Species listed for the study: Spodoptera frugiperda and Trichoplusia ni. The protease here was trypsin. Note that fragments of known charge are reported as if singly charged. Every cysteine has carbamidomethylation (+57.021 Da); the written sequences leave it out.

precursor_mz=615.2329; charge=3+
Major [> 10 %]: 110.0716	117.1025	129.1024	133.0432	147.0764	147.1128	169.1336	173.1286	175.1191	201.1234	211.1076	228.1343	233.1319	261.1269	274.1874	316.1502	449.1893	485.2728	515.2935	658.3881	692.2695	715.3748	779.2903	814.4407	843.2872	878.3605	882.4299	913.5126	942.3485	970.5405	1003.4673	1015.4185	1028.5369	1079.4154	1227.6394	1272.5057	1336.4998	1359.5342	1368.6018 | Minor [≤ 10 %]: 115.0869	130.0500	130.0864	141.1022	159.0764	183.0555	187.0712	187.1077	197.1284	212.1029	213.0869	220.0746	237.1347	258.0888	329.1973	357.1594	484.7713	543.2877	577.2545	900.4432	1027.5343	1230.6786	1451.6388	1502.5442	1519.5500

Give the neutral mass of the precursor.
The m/z less the proton mass (1.00728), all multiplied by 3, is 1842.677 Da.

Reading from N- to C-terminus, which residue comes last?
It is arginine (R).

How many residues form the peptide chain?
A total of 15 residues.

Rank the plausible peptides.
M(ox)LCSPCHVSCM(ox)GGCR, 99%

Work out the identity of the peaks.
{"a_2": 233.13, "H immonium": 110.07, "y_7-64": 779.29, "y_1": 175.12, "y_7": 843.29, "y_9-64": 1015.42, "y_11-64": 1272.51, "y_8-64": 878.36, "C(cam) immonium": 133.04, "y_11": 1336.50, "y_9": 1079.42, "y_4": 449.19, "y_12-64": 1359.53, "y_8": 942.35, "b_2": 261.13, "b_3-64": 357.16, "b_2-64": 197.13}

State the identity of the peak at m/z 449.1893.
Ion y_4 is the peak at m/z 449.1893: the last 4 residues (GGCR), charge 1+.

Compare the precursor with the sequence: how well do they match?
Error in ppm: +0.4 (calculated m/z 615.2327).

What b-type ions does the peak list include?
b2.

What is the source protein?
Cysteine-rich with EGF-like domain protein 2 isoform X1 (LOC118262506, A0A9R0CUJ0, Spodoptera frugiperda), residues 210 to 224; the same sequence is also encoded elsewhere (other genes: 1).